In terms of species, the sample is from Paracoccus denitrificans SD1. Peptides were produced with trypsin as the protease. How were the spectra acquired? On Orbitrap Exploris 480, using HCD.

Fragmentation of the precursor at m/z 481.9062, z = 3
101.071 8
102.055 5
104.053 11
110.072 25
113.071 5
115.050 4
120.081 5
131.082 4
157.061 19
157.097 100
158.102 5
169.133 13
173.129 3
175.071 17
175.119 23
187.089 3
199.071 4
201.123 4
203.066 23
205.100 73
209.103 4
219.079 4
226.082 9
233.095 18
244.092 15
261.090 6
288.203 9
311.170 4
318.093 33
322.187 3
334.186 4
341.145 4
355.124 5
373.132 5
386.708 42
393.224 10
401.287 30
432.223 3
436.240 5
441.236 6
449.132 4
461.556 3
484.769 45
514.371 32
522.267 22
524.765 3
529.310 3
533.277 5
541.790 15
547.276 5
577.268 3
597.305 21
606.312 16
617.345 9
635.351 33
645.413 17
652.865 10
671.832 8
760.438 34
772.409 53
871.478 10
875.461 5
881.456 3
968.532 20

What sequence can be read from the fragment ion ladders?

Precursor neutral mass is 1442.697 Da (m/z 481.9062, charge state 3+).

y ladder as read from the C-terminus, with water plus a proton (19.018) as the base:
y1 175.119: +156.101 = R
y2 322.187: +147.068 = F
y3 393.224: +71.037 = A
y4 522.267: +129.043 = E
y5 635.351: +113.084 = L/I
y6 772.409: +137.058 = H
y7 871.478: +99.069 = V
y8 968.532: +97.054 = P
Between the last y ion and the whole peptide (MH+): 475.17 = unidentified residues

So far the sequence reads [gap 475.17]PVHLEAFR, with masses in place of the unread parts. I and L are not distinguished.

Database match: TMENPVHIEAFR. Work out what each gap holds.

475.17: TMEN, 475.174 by calculation
Calculated mass 1442.698 Da; observed 1442.697 Da.

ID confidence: 0.99
Explained peaks: {"102.055": "immonium E", "104.053": "immonium M", "110.072": "immonium H", "120.081": "immonium F", "175.119": "y1", "205.100": "a2", "226.082": "internal EN-H2O", "233.095": "b2", "244.092": "internal EN", "261.090": "internal ME", "311.170": "internal NPV", "322.187": "y2", "334.186": "internal PVH", "341.145": "internal ENP", "386.708": "y6^2", "393.224": "y3", "436.240": "y7^2", "484.769": "y8^2", "522.267": "y4", "533.277": "y9-NH3^2", "541.790": "y9^2", "597.305": "y10-H2O^2", "606.312": "y10^2", "617.345": "y5-H2O", "635.351": "y5", "671.832": "y11^2", "772.409": "y6", "871.478": "y7", "968.532": "y8"}
Likely co-fragmented peptide: SDDMIILR [z=2] - b2 203.066, y2 288.203, b3 318.093, y3 401.287, b4 449.132, y4 514.371, y5 645.413, y6 760.438, y7 875.461